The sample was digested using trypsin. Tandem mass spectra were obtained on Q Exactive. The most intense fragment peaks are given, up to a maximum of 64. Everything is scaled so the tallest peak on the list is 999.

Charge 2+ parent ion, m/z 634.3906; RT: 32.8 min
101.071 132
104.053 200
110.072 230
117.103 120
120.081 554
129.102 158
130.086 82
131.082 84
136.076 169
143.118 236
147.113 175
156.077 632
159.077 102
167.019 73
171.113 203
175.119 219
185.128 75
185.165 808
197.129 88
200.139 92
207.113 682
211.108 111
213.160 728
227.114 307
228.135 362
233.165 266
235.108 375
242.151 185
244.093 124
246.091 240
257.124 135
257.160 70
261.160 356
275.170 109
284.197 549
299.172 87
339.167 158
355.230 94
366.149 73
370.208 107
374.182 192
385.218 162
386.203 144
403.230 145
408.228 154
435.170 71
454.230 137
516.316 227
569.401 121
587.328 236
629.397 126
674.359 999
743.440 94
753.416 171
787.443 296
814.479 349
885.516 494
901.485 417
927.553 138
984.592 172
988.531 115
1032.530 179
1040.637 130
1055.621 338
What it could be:
#1 LVAVAGQILQQK - secure
Molecular formula: C57H102N16O16
Mass error: +0.5 ppm
Bonds covered: 9 of 11
Measured neutral mass: 1266.767 Da
Labelled peaks: 147.113 -> y1, 275.170 -> y2, 403.230 -> y3, 516.316 -> y4, 629.397 -> y5, 814.479 -> y7, 885.516 -> y8, 984.592 -> y9, 1055.621 -> y10, 213.160 -> b2, 284.197 -> b3, 129.102 -> y1-H2O, 130.086 -> y1-NH3, 257.160 -> y2-H2O, 385.218 -> y3-H2O, 386.203 -> y3-NH3, 185.165 -> a2, 228.135 -> internal-VAG, 242.151 -> internal-AVA, 257.124 -> internal-AGQ, 299.172 -> internal-GQI, 370.208 -> internal-LQQ, 101.071 -> imm(Q)
Another precursor seems to contribute: SFMNISGNQIR/2 at m/z 633.82, with 175.119 -> y1, 235.108 -> b2, 366.149 -> b3, 587.328 -> y5, 674.359 -> y6, 787.443 -> y7, 901.485 -> y8, 1032.530 -> y9